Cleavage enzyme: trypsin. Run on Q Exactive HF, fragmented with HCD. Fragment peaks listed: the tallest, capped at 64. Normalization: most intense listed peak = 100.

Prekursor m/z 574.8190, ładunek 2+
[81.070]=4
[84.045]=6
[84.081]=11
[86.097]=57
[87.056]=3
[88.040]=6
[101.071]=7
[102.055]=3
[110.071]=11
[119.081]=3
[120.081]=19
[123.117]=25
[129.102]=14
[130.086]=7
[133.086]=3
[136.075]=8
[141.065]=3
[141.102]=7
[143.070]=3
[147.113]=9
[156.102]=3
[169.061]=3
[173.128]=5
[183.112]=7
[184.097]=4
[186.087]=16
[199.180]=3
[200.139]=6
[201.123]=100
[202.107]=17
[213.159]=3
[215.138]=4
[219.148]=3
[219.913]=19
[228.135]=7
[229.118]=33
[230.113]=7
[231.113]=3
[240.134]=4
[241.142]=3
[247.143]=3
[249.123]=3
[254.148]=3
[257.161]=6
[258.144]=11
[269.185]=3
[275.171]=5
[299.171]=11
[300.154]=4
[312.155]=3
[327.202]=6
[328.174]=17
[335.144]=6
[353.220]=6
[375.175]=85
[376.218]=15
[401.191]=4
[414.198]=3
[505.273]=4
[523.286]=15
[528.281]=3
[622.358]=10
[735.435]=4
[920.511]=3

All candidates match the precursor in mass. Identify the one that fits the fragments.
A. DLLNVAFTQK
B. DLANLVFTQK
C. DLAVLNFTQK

Chosen: B (DLANLVFTQK). Matched b and y ions stand at 6 for A, 10 for B and 7 for C.

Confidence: 99%
Explained peaks: {"imm Q-NH3": 84.05, "imm K-NH3": 84.08, "imm L/I": 86.10, "imm N": 87.06, "a1+": 88.04, "imm Q": 101.07, "imm F": 120.08, "y1-H2O+": 129.10, "y1-NH3+": 130.09, "y1+": 147.11, "internal AN": 186.09, "internal NL-CO": 200.14, "a2+": 201.12, "internal LV": 213.16, "internal VF-CO": 219.15, "internal NL": 228.14, "b2+": 229.12, "internal TQ": 230.11, "internal FT-H2O": 231.11, "internal VF": 247.14, "internal FT": 249.12, "y2-H2O+": 257.16, "y2-NH3+": 258.14, "y2+": 275.17, "internal LAN": 299.17, "b3+": 300.15, "internal NLV": 327.20, "y3+": 376.22, "b4+": 414.20, "y4-H2O+": 505.27, "y4+": 523.29, "y5+": 622.36, "y6+": 735.44, "y8+": 920.51}